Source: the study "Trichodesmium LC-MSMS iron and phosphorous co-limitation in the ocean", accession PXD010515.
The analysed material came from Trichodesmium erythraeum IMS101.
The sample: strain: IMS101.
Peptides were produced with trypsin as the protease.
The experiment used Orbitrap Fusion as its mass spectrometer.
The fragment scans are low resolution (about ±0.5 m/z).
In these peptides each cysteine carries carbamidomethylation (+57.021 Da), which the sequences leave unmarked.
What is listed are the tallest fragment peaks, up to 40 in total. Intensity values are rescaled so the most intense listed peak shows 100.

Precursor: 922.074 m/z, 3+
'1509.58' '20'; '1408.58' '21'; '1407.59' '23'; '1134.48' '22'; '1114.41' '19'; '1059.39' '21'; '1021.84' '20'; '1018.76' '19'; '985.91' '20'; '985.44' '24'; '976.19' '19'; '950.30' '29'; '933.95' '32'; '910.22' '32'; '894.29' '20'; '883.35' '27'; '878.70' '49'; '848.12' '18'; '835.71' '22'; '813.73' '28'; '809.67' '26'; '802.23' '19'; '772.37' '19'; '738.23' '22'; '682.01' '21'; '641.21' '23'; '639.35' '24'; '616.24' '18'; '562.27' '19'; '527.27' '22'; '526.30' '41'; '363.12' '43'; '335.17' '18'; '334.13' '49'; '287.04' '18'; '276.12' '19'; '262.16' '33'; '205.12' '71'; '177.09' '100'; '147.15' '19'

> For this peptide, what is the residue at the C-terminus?
K (lysine).

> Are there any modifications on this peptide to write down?
Negative.

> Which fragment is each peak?
y1 = 147.15; y2 = 262.16; y3 = 363.12; y4 = 526.30; y5 = 639.35; y7 = 883.35; y9 = 1134.48; y12 = 1407.59; y17^2 = 950.30; y18^2 = 985.44; y19^2 = 1059.39; b2 = 205.12; b3 = 334.13; a2 = 177.09; y12 13C = 1408.58

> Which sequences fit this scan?
GFEIGSGFAGTTMTGSEHNDELYTDK [confident, 99%]

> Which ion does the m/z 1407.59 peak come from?
That's y12 at m/z 1407.59, in other words the last 12 residues (GSEHNDELYTDK), charge 1+.

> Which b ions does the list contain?
b2 and b3.

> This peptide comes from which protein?
Chorismate synthase (aroC, Q110N5), residues 245 to 270.